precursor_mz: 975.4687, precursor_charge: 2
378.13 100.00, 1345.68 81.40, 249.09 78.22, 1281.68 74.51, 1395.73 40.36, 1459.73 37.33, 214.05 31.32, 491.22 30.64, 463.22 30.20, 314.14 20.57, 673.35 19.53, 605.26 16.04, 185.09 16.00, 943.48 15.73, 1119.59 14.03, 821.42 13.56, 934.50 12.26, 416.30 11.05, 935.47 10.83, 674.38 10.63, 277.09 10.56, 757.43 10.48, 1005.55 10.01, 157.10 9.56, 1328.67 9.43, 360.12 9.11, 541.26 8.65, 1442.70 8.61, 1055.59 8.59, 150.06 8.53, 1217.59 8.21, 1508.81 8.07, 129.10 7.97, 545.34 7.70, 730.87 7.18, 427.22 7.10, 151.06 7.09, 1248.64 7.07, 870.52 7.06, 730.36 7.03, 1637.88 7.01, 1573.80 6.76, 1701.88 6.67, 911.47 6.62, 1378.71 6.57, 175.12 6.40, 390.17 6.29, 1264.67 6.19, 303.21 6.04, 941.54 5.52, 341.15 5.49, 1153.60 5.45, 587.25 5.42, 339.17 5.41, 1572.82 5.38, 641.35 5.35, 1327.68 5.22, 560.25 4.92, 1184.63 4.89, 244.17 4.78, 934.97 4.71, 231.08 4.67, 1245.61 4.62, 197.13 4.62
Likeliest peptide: TM[+15.9949]EINPENAIM[+15.9949]EELRK
Probability correct: 99%
Explained intensity: 82%
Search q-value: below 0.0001
Residues whose order the peaks leave open: T1-M2, R15-K16
Peak identities: 129.10 y1-H2O, 185.09 b2-CH4SO, 231.08 b2-H2O, 249.09 b2, 277.09 int M[+15.9949]E, 303.21 y2, 314.14 b3-CH4SO, 341.15 int NPE, 360.12 b3-H2O, 378.13 b3, 390.17 int M[+15.9949]EI, 416.30 y3, 427.22 b4-CH4SO, 463.22 a4, 491.22 b4, 541.26 b5-CH4SO, 545.34 y4, 587.25 b5-H2O, 605.26 b5, 641.35 y11-CH4SO^2+, 673.35 y11^2+, 674.38 y5, 730.36 y12^2+, 757.43 y6-CH4SO, 821.42 y6, 934.50 y7, 943.48 parent-CH4SO^2+, 1005.55 y8, 1055.59 y9-CH4SO, 1119.59 y9, 1184.63 y10-CH4SO, 1248.64 y10, 1281.68 y11-CH4SO, 1327.68 y11-H2O, 1328.67 y11-NH3, 1345.68 y11, 1395.73 y12-CH4SO, 1442.70 y12-NH3, 1459.73 y12, 1508.81 y13-CH4SO, 1572.82 y13

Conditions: enzyme=trypsin. Fragmented using HCD.